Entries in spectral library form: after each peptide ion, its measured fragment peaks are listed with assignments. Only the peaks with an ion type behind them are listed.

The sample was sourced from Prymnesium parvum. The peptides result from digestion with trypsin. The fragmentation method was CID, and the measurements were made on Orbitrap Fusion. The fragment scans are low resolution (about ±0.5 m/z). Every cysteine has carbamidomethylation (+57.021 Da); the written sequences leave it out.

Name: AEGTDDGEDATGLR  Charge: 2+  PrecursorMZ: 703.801
694.81 | 100 precursor-H2O++ / 632.37 | 65 y6 / 1048.52 | 53 y10
603.76 | 50 y12++ / 818.42 | 38 y8 / 933.40 | 36 y9
446.35 | 29 y4 / 1031.47 | 24 y10-NH3 / 1206.49 | 24 y12
474.29 | 23 b5 / 345.18 | 22 y3 / 589.23 | 21 b6
517.31 | 19 y5 / 668.37 | 15 y13++ / 1149.60 | 13 y11
646.24 | 13 b7 / 761.39 | 12 y7 / 258.14 | 11 b3
571.19 | 11 b6-H2O
Confidence: 99%

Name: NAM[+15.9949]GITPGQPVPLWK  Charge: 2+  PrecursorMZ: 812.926
543.33 | 100 y4 / 1021.64 | 90 y9 / 1122.68 | 54 y10
604.22 | 53 b6 / 1082.56 | 52 b11 / 503.18 | 46 b5
739.57 | 36 y6 / 587.24 | 36 b6-NH3 / 605.34 | 26 b6 13C
720.82 | 23 y13++ / 886.43 | 20 b9 / 588.27 | 18 b6-NH3 13C
333.16 | 18 b3 or y2 / 586.25 | 16 b6-H2O / 486.28 | 15 b5-NH3
475.29 | 9 a5 / 390.12 | 9 b4 / 869.42 | 8 b9-NH3
983.45 | 6 b10 / 316.07 | 5 b3-NH3 / 684.33 | 5 b7-NH3
Confidence: 99%

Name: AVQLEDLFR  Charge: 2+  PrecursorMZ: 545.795
460.67 | 100 y7++ / 679.39 | 77 y5 / 322.17 | 49 y2
299.14 | 48 b3 / 792.33 | 44 y6 / 920.51 | 41 y7
536.69 | 39 precursor-H2O++ / 412.29 | 34 b4 / 769.38 | 32 b7
550.21 | 29 y4 / 916.47 | 17 b8 / 171.11 | 17 b2
435.14 | 14 y3 / 532.27 | 9 y4-H2O / 175.05 | 8 y1
Confidence: 99%

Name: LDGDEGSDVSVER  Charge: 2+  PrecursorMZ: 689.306
680.22 | 100 precursor-H2O++ / 848.37 | 92 y8 / 490.38 | 84 y4
589.39 | 44 y5 / 977.46 | 35 y9 / 401.14 | 30 b4
791.45 | 19 y7 / 656.26 | 18 b7-H2O / 575.32 | 17 y11++
704.44 | 13 y6 / 403.43 | 12 y3 / 789.38 | 12 b8
1149.43 | 12 y11 / 888.27 | 11 b9 / 502.33 | 11 a5
1203.65 | 11 b12 / 286.18 | 11 b3 / 229.09 | 10 b2
674.22 | 10 b7 / 530.29 | 9 b5 / 1092.50 | 8 y10
304.20 | 8 y2
Confidence: 99%

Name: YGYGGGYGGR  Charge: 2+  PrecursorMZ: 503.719
623.32 | 100 y7 / 394.16 | 53 y8++ / 384.17 | 43 b3
272.19 | 42 y3-NH3 / 566.24 | 38 y6 / 221.11 | 37 b2
289.23 | 26 y3 / 786.32 | 17 y8 / 441.16 | 17 b4
509.27 | 15 y5 / 452.22 | 12 y4 / 413.13 | 11 a4
193.12 | 10 a2 / 498.16 | 9 b5 / 175.13 | 9 y1
843.42 | 8 y9 / 470.17 | 7 a5
Confidence: 99%

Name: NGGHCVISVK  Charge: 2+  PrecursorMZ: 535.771
527.26 | 100 precursor-H2O++ / 333.18 | 11 y3 / 478.73 | 9 y9++
705.42 | 8 y6 / 738.29 | 6 b7 / 924.54 | 6 b9
739.29 | 3 b7 13C / 421.86 | 3 y7++ / 825.33 | 3 b8
366.16 | 3 b4 / 925.53 | 3 b9 13C / 706.26 | 2 y6 13C
Confidence: 99%